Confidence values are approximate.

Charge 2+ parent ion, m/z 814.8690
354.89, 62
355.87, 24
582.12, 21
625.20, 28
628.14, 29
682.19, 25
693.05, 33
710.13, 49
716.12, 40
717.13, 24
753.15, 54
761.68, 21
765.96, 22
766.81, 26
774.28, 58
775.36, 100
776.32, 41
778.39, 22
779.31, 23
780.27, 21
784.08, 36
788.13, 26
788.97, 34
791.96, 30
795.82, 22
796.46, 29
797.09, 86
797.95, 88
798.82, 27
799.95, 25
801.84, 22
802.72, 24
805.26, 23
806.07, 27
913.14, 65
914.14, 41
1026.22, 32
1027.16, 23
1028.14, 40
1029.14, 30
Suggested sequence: ASEWEIGYNAM(+15.99)VDK
Conf.: high, 90%
Alternatives: nothing close
Modified residues: oxidation on M11; Chemical formula: C71H105N17O25S; Calculated mass: 1627.7188 Da; Bond coverage: 4 of 13; Neutral mass: 1627.723 Da
Fragment assignments:
693.05: y6+
913.14: y8+
1026.22: y9+
779.31: y13++
716.12: b6+
717.13: b6+ isotope
914.14: y8+ isotope
1027.16: y9+ isotope

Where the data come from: The protease used was trypsin. Frag. method: CID. Fragment tolerance: 0.5 m/z.